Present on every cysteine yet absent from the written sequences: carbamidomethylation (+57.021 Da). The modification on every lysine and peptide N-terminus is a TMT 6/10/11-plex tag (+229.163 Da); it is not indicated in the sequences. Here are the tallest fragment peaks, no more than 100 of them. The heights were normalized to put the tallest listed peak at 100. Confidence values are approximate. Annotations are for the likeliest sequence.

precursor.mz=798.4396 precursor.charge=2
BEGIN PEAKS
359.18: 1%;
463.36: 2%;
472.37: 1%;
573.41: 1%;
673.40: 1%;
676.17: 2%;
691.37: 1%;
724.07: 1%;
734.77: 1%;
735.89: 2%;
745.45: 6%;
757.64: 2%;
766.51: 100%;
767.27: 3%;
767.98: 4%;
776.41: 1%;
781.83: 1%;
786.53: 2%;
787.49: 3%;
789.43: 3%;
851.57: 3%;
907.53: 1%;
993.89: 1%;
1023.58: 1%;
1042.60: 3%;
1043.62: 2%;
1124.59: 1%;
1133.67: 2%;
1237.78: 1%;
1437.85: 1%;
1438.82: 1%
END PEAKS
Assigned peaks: y2 = 463.36, b2 = 472.37, b3 = 573.41, b5 = 745.45, parent-H2O++ = 789.43, y5 = 851.57, b8 = 1133.67
Best candidate: ELTGDM[Oxidation]QLSK
Confidence: very likely, 90%
PTMs: oxidation on M6; Precursor mass error: +0.3 ppm; Backbone bonds with an ion: 4 of 9; Neutral mass: 1594.865 Da; Order not fixed by the main ion series: E1-L2, G4-D5, M6-L8, S9-K10

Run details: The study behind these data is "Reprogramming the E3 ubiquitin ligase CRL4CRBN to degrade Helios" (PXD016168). The biological material was derived from Homo sapiens. Experimental condition: run type: fraction series; strain: Jurkat; material: cells; health: T-cell acute lymphoblastic leukemia cell line; time: 4 hours; tmt channels: vehicle (DMSO) x3, ALV1 1 µM, ALV2 1 µM; fraction: 16. The enzyme used for digestion was trypsin. Run on Orbitrap Fusion Lumos, fragmented with CID. Fragment tolerance: 0.5 m/z.